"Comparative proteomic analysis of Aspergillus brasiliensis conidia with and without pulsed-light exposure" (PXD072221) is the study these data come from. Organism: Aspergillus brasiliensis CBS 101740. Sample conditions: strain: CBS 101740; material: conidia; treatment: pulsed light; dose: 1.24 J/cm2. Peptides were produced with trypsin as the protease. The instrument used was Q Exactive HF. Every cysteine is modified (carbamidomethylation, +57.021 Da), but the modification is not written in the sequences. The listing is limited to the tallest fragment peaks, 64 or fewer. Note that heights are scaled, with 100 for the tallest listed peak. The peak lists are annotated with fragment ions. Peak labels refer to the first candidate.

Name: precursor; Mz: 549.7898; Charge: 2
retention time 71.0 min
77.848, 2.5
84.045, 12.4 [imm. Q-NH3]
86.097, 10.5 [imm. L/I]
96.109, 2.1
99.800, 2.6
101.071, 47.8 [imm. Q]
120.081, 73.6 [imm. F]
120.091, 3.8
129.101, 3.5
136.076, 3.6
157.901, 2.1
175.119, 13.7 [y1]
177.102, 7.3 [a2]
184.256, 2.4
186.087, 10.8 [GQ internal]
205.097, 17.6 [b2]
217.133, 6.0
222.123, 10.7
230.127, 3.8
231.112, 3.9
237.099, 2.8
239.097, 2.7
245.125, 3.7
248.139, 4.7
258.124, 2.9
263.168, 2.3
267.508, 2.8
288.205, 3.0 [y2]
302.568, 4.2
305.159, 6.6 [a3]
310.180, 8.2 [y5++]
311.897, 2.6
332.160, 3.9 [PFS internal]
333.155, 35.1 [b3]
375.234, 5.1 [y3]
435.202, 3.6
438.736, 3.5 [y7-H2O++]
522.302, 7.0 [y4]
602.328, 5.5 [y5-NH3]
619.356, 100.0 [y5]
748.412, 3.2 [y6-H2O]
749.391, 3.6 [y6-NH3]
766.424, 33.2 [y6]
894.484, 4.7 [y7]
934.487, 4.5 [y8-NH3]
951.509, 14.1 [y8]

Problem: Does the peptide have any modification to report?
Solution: Nope.

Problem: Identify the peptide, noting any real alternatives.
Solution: FGQFPFSLR - 99%

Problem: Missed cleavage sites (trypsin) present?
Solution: Missed sites: 0.